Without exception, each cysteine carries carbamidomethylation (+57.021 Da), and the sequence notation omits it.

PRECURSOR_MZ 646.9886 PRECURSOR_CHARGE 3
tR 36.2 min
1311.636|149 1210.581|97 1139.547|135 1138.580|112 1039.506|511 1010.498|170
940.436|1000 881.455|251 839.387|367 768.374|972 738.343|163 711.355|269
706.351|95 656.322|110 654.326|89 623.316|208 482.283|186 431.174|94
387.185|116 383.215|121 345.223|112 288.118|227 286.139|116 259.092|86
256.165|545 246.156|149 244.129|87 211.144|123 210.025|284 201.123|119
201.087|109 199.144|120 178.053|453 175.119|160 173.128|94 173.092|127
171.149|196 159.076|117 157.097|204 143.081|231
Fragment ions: 175.119: y1 +R | 246.156: y2 +A | 383.215: y3 +H | 482.283: y4 +V | 654.326: y6 +GD | 711.355: y7 +G | 768.374: y8 +G | 881.455: y9 +L | 1010.498: y10 +E | 1139.547: y11 +E | 1210.581: y12 +A | 1311.636: y13 +T | 656.322: y13++ | 143.081: b2 +AA | 244.129: b3 +T | 286.139: internal GEV | 288.118: internal TGE | 387.185: internal TGEV | 431.174: internal TAEE
Best candidate: AATGEVVTAEELGGGDVHAR
Confidence: confident
Chemical formula: C80H131N25O31
Error: -0.2 ppm
Intensity explained: 42%
Neutral mass: 1937.944 Da
Further peaks fit a co-eluting peptide: GVVVTTDYDVAR [z=2] - 157.097: b2 | 256.165: b3 | 345.223: y3 | 623.316: y5 | 738.343: y6 | 839.387: y7 | 940.436: y8 | 1039.506: y9 | 1138.580: y10

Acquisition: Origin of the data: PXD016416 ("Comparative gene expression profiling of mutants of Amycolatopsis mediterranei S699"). Sample source (organism): Amycolatopsis mediterranei S699. Proteolytic enzyme: trypsin. Note that the instrument was Q Exactive.